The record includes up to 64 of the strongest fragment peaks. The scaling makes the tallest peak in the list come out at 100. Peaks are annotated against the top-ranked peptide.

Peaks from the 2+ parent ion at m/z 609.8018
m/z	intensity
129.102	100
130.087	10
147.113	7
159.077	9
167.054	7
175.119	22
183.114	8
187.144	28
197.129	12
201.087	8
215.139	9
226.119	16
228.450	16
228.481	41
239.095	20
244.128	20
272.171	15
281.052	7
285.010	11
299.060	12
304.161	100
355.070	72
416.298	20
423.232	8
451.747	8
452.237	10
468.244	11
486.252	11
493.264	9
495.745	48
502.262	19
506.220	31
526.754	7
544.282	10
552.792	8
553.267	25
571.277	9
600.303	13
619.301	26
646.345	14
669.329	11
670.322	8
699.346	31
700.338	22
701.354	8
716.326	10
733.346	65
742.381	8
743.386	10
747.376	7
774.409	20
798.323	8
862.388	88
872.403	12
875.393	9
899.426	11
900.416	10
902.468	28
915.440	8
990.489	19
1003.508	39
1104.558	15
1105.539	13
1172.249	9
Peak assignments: y1 = 175.12; y2 = 304.16; b4-18 = 468.24; b4 = 486.25; y8(2+) = 495.75; y4 = 506.22; b5 = 600.30; y5 = 619.30; y6-17 = 716.33; y6 = 733.35; y7 = 862.39; b8 = 915.44; y8 = 990.49
Possible sequences:
* LDKENLSDER 0.99
Elemental formula: C49H83N15O21 | Backbone bonds with an ion: 7 of 9 | Order not shown by the fragments: L1-D2, S7-D8

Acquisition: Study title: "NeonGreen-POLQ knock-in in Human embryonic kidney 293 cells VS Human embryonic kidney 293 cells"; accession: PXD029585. The sample was sourced from Homo sapiens. Sample details: strain: HEK-293T; material: nuclear extract; extract: mNeonGreen-Trap immunoprecipitation. Digested with trypsin. Acquisition: HCD on Orbitrap Exploris 480.